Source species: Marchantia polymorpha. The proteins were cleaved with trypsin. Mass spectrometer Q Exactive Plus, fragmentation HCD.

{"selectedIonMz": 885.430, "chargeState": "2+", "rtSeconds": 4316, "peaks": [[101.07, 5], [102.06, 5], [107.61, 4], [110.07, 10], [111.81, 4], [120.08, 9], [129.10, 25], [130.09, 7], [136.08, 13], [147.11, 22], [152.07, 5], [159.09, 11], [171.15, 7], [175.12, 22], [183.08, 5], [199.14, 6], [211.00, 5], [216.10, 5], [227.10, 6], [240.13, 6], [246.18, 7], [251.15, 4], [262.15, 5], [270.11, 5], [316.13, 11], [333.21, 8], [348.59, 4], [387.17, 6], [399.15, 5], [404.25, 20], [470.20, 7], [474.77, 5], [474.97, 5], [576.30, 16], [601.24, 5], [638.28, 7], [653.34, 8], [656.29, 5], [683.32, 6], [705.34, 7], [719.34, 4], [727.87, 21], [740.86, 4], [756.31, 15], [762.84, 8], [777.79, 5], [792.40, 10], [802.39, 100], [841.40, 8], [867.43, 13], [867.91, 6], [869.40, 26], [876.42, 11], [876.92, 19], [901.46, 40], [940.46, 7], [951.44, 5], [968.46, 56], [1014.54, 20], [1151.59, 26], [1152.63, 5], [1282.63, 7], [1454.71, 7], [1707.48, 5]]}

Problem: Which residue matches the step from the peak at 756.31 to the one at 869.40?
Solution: The interval measures 113.09 and matches leucine or isoleucine (L/I), residue mass 113.08.

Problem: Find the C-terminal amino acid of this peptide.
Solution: It is lysine (K).

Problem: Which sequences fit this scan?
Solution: WEATMHLVPEGDASVK
Match probability: 0.99

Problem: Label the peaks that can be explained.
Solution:
ion	m/z
imm E	102.06
imm H	110.07
y1-H2O	129.10
y1-NH3	130.09
y1	147.11
imm W	159.09
internal PE	227.10
y2	246.18
internal HL	251.15
b2	316.13
y3	333.21
b3	387.17
internal PEGD	399.15
y4	404.25
b4-H2O	470.20
y6	576.30
b5-H2O	601.24
y7	705.34
y14 2+	727.87
b6	756.31
b14 2+	762.84
y15 2+	792.40
y8	802.39
a7	841.40
b7	869.40
precursor-H2O 2+	876.42
precursor-NH3 2+	876.92
y9	901.46
b8	968.46
y10	1014.54
y11	1151.59
y12	1282.63
y14	1454.71

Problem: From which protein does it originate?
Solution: Bet v I/Major latex protein domain-containing protein (AXG93_673s1260, A0A176WIT6), residues 235 to 250.

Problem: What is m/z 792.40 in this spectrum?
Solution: The peak at m/z 792.40 comes from y15 2+, that is, the last 15 residues (EATMHLVPEGDASVK), charge 2+.

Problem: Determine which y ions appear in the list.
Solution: y1, y2, y3, y4, y6, y7, y8, y9, y10, y11, y12, y14 and y15.